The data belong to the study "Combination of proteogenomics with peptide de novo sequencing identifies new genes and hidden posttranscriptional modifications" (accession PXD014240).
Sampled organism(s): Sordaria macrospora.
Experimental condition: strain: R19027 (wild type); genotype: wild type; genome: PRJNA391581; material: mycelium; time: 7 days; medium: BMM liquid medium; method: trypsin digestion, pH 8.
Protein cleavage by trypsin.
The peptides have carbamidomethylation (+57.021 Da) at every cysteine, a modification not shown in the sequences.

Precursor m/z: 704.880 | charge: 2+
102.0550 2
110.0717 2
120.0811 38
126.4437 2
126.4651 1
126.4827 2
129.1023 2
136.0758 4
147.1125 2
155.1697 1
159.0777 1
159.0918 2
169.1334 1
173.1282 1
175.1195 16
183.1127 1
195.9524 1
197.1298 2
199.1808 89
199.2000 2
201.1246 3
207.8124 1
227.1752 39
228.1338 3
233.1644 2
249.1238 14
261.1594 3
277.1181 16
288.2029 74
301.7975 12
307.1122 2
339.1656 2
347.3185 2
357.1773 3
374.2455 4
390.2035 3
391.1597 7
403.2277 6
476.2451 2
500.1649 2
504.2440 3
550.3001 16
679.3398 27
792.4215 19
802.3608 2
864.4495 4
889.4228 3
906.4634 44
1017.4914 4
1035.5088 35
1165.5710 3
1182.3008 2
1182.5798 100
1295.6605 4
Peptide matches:
- IIFENLEFDIR (99%)
Mods: none
Intensity explained: 89%
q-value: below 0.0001
Order not shown by the fragments: none
Fragment ions:
Imm-E 102.0550
Imm-F 120.0811
y1+ 175.1195
a2+ 199.1808
b2+ 227.1752
NL internal 228.1338
IF-CO internal 233.1644
FE-CO internal 249.1238
IF internal 261.1594
FE internal 277.1181
y2+ 288.2029
ENL-H2O internal 339.1656
ENL internal 357.1773
b3+ 374.2455
IFE internal 390.2035
FEN internal 391.1597
y3+ 403.2277
IFEN internal 504.2440
y4+ 550.3001
y5+ 679.3398
y6+ 792.4215
y7+ 906.4634
y8-H2O+ 1017.4914
y8+ 1035.5088
y9+ 1182.5798
y10+ 1295.6605